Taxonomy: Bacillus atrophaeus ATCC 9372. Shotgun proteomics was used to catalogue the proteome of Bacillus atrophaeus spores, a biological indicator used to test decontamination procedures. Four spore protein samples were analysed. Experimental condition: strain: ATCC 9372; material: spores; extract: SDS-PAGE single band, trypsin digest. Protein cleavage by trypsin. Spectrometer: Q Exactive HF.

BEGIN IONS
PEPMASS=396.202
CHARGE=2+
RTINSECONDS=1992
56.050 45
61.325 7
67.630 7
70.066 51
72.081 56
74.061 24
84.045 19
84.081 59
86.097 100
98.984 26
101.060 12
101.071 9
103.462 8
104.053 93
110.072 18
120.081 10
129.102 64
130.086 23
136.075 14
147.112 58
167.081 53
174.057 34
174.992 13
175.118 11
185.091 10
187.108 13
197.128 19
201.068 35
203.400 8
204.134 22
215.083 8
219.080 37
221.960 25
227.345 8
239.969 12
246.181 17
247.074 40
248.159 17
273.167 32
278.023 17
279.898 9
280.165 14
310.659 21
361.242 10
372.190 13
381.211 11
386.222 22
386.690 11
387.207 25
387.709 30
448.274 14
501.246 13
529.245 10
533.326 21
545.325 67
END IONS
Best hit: MDPSLTK - secure
Modifications: none; Elemental formula: C33H58N8O12S; Calculated monoisotopic mass: 790.3895 Da; Explained intensity: 48%; Bonds covered: 5 of 6; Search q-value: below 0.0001; From protein: Riboflavin synthase (BATR1942_09515, A0ABM5LYC9); Taxon: Bacillus atrophaeus; Measured neutral mass: 790.389 Da; Stretches of unproven order: M1-D2
Peak assignments: 70.066 is immonium P; 74.061 is immonium T; 84.081 is immonium K-NH3; 86.097 is immonium L/I; 104.053 is immonium M; 129.102 is y1-H2O; 130.086 is y1-NH3; 147.112 is y1; 219.080 is a2; 247.074 is b2; 248.159 is y2; 273.167 is y5^2+; 361.242 is y3; 448.274 is y4; 545.325 is y5